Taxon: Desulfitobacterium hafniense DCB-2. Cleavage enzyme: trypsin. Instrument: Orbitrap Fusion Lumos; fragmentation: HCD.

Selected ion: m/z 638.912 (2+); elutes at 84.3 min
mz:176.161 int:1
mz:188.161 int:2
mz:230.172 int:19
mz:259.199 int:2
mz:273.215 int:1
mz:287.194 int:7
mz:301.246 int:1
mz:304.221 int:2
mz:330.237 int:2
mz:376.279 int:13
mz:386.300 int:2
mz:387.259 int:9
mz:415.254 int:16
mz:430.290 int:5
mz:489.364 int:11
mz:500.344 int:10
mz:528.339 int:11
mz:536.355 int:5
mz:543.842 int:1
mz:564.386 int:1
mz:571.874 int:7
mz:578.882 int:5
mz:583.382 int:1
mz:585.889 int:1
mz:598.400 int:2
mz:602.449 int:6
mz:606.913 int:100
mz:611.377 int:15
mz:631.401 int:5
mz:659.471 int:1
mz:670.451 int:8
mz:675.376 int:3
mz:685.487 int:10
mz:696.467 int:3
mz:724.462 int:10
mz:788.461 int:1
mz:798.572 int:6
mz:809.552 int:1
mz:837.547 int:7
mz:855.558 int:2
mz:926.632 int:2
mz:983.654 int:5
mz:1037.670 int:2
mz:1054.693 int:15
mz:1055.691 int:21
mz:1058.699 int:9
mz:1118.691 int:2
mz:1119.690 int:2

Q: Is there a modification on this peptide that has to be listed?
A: Yes. On the peptide: a TMT 6/10/11-plex tag on the N-terminus, oxidation on M4 and a TMT 6/10/11-plex tag on K7.

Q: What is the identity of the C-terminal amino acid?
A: Lysine (K)

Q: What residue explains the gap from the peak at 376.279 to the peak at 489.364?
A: Observed 113.085, residue mass 113.084, matched to leucine or isoleucine (L/I).

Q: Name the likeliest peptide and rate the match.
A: (tmt)-GQLM(ox)ILK(tmt)
Confidence: near certain

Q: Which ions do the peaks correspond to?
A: y(1) at 376.279; y(2) at 489.364; y(3) at 602.449; b(1) at 287.194; b(2) at 415.254; b(3) at 528.339; b(4) at 675.376; b(5) at 788.461; y(4)-CH4SO at 685.487; y(5)-CH4SO at 798.572; y(6)-CH4SO at 926.632; b(4)-CH4SO at 611.377; b(5)-CH4SO at 724.462; b(6)-CH4SO at 837.547; a(1) at 259.199; a(2) at 387.259; a(3) at 500.344; p-CH4SO++ at 606.913; whole tag at 230.172

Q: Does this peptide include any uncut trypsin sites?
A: None were missed.

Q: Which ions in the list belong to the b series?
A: b1, b2, b3, b4 and b5.

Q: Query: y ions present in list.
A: y1, y2 and y3.